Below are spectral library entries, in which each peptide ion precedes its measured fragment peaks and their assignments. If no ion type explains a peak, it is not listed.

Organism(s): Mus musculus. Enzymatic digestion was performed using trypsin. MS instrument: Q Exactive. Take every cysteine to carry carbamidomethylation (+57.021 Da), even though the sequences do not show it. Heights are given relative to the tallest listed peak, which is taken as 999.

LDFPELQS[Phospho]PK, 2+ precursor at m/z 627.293
120.081 999 immonium F
129.102 205 y1-H2O
147.112 68 y1
199.108 40 internal-PE-CO
201.123 167 a2
226.155 35 y2-H2O
227.102 45 internal-PE
229.118 252 b2
244.165 69 y2
340.188 50 internal-PEL
390.716 167 y7-H3PO4++
439.702 60 y7++
468.247 44 internal-PELQ
554.330 130 y5-H3PO4
652.307 129 y5
683.371 55 y6-H3PO4
763.347 42 y6-H2O
780.427 403 y7-H3PO4
878.397 227 y7
927.487 50 y8-H3PO4
Assignment confidence: 0.99

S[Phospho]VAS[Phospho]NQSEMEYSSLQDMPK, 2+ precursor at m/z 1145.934
129.102 296 y1-H2O
130.086 145 y1-NH3
147.113 231 y1
169.097 77 b2-H3PO4
226.154 208 y2-H2O
240.134 243 b3-H3PO4
244.093 196 internal-QD
244.165 999 y2
267.073 81 b2
338.111 266 b3
375.205 326 y3
444.208 74 internal-SLQD
490.234 308 y4
601.268 116 y5-NH3
618.287 248 y5
649.238 67 b6-H3PO4
731.380 125 y6
818.409 284 y7
905.440 619 y8
1068.505 574 y9
1197.548 402 y10
1328.589 355 y11
1457.625 196 y12
1544.659 233 y13
Assignment confidence: 0.99

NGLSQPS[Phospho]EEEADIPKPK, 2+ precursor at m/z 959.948
129.102 382 y1-H2O
147.112 116 y1
172.071 328 b2
216.098 115 internal-SQ
226.118 100 internal-QP
226.155 365 y2-H2O
244.165 522 y2
257.161 106 a3
268.129 127 b3-NH3
285.156 656 b3
354.177 121 b4-H2O
355.161 115 b4-NH3
372.188 110 b4
469.313 494 y4
582.397 316 y5
697.426 85 y6
768.457 52 y7
1321.661 999 y12-H3PO4
Assignment confidence: 0.90

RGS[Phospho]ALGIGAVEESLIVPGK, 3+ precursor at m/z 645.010
129.102 145 y1-H2O
130.086 38 y1-NH3
147.113 127 y1
155.081 22 internal-PG
173.128 21 internal-SL-CO
186.124 49 y2-H2O
201.123 57 internal-SL
204.134 209 y2
229.118 65 internal-VE
259.093 57 internal-EE
283.176 69 y3-H2O
301.187 999 y3
314.209 49 internal-SLI
330.166 23 internal-ESL
354.186 50 b4-H3PO4
400.255 184 y4
513.339 66 y5
524.298 68 b6-H3PO4
565.251 66 b5
622.270 137 b6
637.377 21 b7-H3PO4
694.400 70 b8-H3PO4
713.459 27 y7
735.355 126 b7
765.440 131 b9-H3PO4
792.377 210 b8
835.417 27 a9
842.499 26 y8
863.409 267 b9
962.484 120 b10
971.540 26 y9
1289.594 56 b13-H2O
Assignment confidence: 0.99

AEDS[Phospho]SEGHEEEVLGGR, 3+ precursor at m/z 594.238
167.092 44 internal-GH-CO
173.092 999 a2
175.119 178 y1
195.087 107 internal-GH
201.087 458 b2
232.140 41 y2
267.108 39 internal-HE
272.134 38 y3-NH3
289.161 519 y3
324.130 44 internal-EGH
402.245 537 y4
501.313 306 y5
513.254 109 y9++
541.767 112 y10++
630.353 233 y6
649.806 37 y12++
684.315 120 y13-H3PO4++
741.391 48 y7-H2O
741.826 490 y14-H3PO4++
759.398 342 y7
870.434 38 y8-H2O
888.442 457 y8
1025.495 87 y9
1082.525 129 y10
Assignment confidence: 0.90
Could also be: AEDSS[Phospho]EGHEEEVLGGR (0.10)